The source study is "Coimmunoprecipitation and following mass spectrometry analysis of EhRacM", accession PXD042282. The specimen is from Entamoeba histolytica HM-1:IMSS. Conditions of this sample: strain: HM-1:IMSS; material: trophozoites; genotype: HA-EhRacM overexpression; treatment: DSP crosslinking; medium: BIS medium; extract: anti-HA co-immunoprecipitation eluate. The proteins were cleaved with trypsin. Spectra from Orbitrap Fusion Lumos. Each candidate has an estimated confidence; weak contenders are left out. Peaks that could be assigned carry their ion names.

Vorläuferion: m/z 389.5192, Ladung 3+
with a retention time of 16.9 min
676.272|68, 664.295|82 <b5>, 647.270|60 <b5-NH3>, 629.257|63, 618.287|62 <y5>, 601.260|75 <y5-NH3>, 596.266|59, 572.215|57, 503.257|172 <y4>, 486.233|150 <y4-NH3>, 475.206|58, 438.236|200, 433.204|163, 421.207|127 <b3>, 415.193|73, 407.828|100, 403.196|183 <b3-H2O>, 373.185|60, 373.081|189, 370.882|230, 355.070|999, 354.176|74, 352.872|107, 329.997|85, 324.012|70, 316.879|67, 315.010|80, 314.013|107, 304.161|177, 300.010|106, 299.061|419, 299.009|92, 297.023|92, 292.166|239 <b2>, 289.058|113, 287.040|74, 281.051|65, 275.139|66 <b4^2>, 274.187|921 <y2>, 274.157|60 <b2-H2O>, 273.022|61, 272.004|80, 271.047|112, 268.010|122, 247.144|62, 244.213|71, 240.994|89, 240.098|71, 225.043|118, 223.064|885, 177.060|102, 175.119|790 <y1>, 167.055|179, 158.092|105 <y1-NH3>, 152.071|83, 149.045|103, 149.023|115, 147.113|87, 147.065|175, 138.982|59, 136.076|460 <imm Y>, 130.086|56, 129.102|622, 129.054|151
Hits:
* KYEQDNDVR: secure, 99%
PTMs: none
Monoisotopic mass: 1165.5364 Da
Error: -0.5 ppm
Explained intensity: 32%
Bonds covered: 6 of 8
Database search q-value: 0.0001
Taxon: Entamoeba histolytica
Residues the ladder does not order: K1-Y2, N6-D7